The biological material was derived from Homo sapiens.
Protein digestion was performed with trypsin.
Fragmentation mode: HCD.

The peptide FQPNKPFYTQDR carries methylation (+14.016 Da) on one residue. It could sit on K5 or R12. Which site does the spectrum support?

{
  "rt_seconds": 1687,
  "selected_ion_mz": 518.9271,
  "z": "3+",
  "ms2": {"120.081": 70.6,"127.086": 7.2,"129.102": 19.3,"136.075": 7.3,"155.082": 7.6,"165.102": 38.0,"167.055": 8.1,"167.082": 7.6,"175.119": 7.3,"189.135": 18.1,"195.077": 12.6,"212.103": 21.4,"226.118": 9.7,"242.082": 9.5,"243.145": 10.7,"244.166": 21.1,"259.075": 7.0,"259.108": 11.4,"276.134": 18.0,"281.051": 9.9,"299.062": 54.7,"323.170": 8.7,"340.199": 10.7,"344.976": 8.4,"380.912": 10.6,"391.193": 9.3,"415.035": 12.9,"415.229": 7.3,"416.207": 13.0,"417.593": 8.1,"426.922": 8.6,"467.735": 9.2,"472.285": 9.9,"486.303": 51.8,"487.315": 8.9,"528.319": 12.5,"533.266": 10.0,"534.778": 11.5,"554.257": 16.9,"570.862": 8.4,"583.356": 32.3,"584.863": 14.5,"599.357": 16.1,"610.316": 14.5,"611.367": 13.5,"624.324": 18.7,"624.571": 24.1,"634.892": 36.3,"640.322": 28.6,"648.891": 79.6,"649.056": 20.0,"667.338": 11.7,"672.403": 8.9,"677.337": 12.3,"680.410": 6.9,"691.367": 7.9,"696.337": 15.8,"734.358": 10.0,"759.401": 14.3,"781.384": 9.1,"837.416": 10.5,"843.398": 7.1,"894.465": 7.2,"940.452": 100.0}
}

Localization to R12 is in line with y1 at 189.135, y5 at 696.337 and y7 at 940.452; localization to K5 is not. R12 is the site: FQPNKPFYTQDR(+14.02).

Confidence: 99%
Annotation: [(120.08, "immonium F"), (136.08, "immonium Y"), (189.14, "y1"), (259.11, "b2-NH3"), (276.13, "b2"), (340.20, "PNK internal"), (533.27, "y4"), (534.78, "y8²⁺"), (640.32, "y10²⁺"), (696.34, "y5"), (843.40, "y6"), (940.45, "y7")]